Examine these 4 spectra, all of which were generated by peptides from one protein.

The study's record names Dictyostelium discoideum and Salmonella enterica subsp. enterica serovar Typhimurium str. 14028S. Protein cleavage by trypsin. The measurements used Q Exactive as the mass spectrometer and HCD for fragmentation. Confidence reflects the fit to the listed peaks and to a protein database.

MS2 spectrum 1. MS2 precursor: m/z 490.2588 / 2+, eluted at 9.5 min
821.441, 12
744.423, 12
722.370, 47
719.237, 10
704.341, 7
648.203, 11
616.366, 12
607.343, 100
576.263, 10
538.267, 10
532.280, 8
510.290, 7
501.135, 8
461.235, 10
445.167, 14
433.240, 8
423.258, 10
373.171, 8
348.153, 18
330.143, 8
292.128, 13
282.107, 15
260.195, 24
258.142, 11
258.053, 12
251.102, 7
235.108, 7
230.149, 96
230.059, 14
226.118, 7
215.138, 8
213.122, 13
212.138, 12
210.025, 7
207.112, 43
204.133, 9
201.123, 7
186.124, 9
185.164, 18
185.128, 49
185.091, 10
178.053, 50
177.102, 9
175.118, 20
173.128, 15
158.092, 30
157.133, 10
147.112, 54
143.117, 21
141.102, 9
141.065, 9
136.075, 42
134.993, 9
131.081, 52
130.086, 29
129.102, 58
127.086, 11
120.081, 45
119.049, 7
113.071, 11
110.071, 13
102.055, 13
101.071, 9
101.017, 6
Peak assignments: 147.112 = y1 +K; 260.195 = y2 +L; 423.258 = y3 +Y; 510.290 = y4 +S; 607.343 = y5 +P; 722.370 = y6 +D; 821.441 = y7 +V; 258.142 = b2 +[Carbamidomethyl]-TV; 373.171 = b3 +D; 129.102 = y1-H2O; 130.086 = y1-NH3; 131.081 = a1; 230.149 = a2; 330.143 = PSY-H2O internal; 348.153 = PSY internal; 461.235 = PSYL internal; 136.075 = imm. Y
Putative IDs:
  [Carbamidomethyl]-TVDPSYLK, 85%

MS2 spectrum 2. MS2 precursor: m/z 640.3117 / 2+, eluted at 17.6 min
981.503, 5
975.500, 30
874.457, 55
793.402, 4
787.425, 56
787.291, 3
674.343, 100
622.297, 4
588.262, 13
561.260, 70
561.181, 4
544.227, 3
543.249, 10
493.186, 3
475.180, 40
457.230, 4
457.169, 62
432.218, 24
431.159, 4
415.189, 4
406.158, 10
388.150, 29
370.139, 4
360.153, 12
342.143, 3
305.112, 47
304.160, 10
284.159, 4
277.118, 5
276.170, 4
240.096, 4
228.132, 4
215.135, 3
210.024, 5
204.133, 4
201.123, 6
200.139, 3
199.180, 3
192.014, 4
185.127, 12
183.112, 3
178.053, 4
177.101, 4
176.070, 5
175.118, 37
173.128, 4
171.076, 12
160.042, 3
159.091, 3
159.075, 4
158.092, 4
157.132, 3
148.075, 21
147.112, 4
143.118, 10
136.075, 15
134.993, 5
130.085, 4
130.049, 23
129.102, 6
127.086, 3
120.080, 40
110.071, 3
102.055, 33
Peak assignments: 175.118 = y1 +R; 304.160 = y2 +E; 432.218 = y3 +Q; 561.260 = y4 +E; 674.343 = y5 +I; 787.425 = y6 +L; 874.457 = y7 +S; 975.500 = y8 +T; 176.070 = b1 +[Formyl]-F; 305.112 = b2 +E; 406.158 = b3 +T; 493.186 = b4 +S; 158.092 = y1-NH3; 415.189 = y3-NH3; 543.249 = y4-H2O; 388.150 = b3-H2O; 475.180 = b4-H2O; 588.262 = b5-H2O; 148.075 = a1; 277.118 = a2; 173.128 = SL-CO internal; 183.112 = SL-H2O internal; 201.123 = SL internal; 102.055 = imm. E; 120.080 = imm. F
Putative IDs:
  [Formyl]-FETSLIEQER, 90%

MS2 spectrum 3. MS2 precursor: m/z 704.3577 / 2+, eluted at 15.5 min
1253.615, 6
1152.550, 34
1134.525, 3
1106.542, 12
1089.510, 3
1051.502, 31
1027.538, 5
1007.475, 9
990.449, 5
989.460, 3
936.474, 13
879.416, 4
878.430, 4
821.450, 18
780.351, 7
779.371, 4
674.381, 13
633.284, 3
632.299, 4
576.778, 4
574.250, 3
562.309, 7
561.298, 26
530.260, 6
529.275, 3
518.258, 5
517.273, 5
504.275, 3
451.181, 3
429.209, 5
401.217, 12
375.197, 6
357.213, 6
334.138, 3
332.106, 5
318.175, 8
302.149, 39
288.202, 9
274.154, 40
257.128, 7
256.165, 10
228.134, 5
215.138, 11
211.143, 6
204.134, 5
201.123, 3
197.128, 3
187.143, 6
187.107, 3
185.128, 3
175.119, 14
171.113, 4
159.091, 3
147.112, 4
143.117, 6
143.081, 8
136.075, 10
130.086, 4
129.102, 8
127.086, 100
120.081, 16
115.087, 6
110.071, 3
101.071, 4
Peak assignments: 175.119 = y1 +R; 288.202 = y2 +L; 504.275 = y4 +SE; 561.298 = y5 +G; 674.381 = y6 +I; 821.450 = y7 +F; 936.474 = y8 +D; 1051.502 = y9 +N[Deamidated]; 1152.550 = y10 +T; 576.778 = y10²⁺; 143.081 = b2 +AA; 256.165 = b3 +I; 357.213 = b4 +T; 115.087 = a2; 332.106 = TN[Deamidated]D internal; 120.081 = imm. F
Putative IDs:
  AAITN[Deamidated]DFIGSELR, 99%

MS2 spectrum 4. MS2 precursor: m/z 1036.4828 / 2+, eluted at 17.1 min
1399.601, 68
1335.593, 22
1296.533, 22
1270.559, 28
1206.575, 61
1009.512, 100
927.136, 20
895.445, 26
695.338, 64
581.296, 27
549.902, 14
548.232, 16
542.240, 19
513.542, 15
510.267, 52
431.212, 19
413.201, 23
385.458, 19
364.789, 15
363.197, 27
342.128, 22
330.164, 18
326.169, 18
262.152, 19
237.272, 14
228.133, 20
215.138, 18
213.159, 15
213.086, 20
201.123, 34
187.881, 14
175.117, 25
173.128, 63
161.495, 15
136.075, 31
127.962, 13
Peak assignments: 175.117 = y1 +R; 262.152 = y2 +S; 363.197 = y3 +T; 510.267 = y4 +F; 581.296 = y5 +A; 695.338 = y6 +N; 1009.512 = y10; 1399.601 = y13 +ENM[Oxidation]; 201.123 = b2 +SI; 330.164 = b3 +E; 431.212 = b4 +T; 1206.575 = y12-CH4SO; 413.201 = b4-H2O; 542.240 = b5-H2O; 173.128 = a2; 228.133 = LN internal
Putative IDs:
  SIETEIENM[Oxidation]GGSLNAFTSR, 99%

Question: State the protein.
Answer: Mitochondrial-processing peptidase subunit beta (mppB, Q4W6B5, Dictyostelium discoideum).

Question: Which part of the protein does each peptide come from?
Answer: TVDPSYLK (23-30), SIETEIENMGGSLNAFTSR (96-114), FETSLIEQER (144-153), AAITNDFIGSELR (253-265).

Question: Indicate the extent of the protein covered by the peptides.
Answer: They cover 11% of the protein, 50 of its 469 residues.